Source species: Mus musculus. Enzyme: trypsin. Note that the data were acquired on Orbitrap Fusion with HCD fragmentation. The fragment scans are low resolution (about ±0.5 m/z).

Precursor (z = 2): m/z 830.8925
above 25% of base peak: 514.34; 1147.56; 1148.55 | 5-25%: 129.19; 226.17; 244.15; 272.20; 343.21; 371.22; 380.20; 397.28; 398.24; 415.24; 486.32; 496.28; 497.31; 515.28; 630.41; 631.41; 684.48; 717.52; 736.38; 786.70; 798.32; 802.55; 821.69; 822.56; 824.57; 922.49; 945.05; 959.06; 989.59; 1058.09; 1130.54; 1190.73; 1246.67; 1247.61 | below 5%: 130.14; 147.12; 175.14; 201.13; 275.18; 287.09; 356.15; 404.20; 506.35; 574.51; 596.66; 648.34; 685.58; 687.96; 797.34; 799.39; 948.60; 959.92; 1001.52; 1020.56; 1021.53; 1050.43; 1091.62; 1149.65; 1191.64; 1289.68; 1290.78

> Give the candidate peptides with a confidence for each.
GNDKVPGAWTEACGQK
Estimated probability: 99%

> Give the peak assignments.
147.12 (y1 +K) | 275.18 (y2 +Q) | 506.35 (y5 +ACG) | 736.38 (y7 +TE) | 922.49 (y8 +W) | 1050.43 (y10 +GA) | 1147.56 (y11 +P) | 574.51 (y11(2+)) | 1246.67 (y12 +V) | 687.96 (y13(2+) +K) | 802.55 (y15(2+) +ND) | 287.09 (b3 +GND) | 415.24 (b4 +K) | 514.34 (b5 +V) | 129.19 (y1-18) | 1130.54 (y11-17) | 397.28 (b4-18) | 398.24 (b4-17) | 496.28 (b5-18) | 486.32 (a5) | 821.69 (precursor-18(2+)) | 515.28 (b5 isotope) | 1148.55 (y11 isotope) | 1247.61 (y12 isotope)

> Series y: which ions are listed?
y1, y2, y5, y7, y8, y10, y11, y12, y13 and y15.